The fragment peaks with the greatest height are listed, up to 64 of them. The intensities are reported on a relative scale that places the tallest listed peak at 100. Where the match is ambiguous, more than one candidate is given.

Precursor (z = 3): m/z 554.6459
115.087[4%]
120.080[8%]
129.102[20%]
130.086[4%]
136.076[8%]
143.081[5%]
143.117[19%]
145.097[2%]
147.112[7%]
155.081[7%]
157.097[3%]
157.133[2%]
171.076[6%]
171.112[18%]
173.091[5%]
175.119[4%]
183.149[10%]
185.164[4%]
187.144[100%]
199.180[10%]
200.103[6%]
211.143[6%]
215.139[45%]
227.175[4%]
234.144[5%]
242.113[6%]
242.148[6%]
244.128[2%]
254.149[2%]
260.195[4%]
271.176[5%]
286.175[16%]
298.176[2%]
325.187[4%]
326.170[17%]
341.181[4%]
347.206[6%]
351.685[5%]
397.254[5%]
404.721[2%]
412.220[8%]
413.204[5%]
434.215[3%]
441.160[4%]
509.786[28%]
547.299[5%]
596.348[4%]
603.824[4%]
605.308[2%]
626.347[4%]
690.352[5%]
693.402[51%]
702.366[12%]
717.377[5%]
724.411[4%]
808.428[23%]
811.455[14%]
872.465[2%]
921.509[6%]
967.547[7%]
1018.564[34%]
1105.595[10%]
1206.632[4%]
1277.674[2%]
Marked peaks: y_1-H2O (129.102) | y_1-NH3 (130.086) | internal AV-CO (143.117) | internal AT-CO (145.097) | y_1 (147.112) | internal AT-H2O (155.081) | internal AV (171.112) | internal AT (173.091) | internal PI-CO (183.149) | a_2 (187.144) | internal AQ (200.103) | internal PI (211.143) | b_2 (215.139) | internal AVA (242.148) | y_2 (260.195) | b_3 (286.175) | internal SPI (298.176) | internal PID (326.170) | y_6 2+ (347.206) | y_3 (397.254) | y_7 2+ (404.721) | internal SPID (413.204) | internal PAQH (434.215) | y_9 2+ (509.786) | internal PAQHL (547.299) | y_5 (596.348) | y_11 2+ (603.824) | b_7-H2O (626.347) | y_6 (693.402) | y_7 (808.428) | y_8 (921.509) | y_9 (1018.564) | y_10 (1105.595) | y_11 (1206.632) | y_12 (1277.674)
Putative peptide: TLAVATSPIDPAQHLK [firm]
Chemical formula: C74H124N20O23
Precursor mass error: +0.6 ppm
Explained intensity: 76%
Bonds covered: 13 of 15
From protein: Transferrin (A0A7M7QMN1)
Residues: 363-378
Order taken from the database: T1-L2, A12-Q13

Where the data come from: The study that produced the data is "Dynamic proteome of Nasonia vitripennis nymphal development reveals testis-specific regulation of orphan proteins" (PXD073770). The sample is from Nasonia vitripennis. Proteins were subjected to digestion with trypsin. Note that the instrument was Q Exactive HF.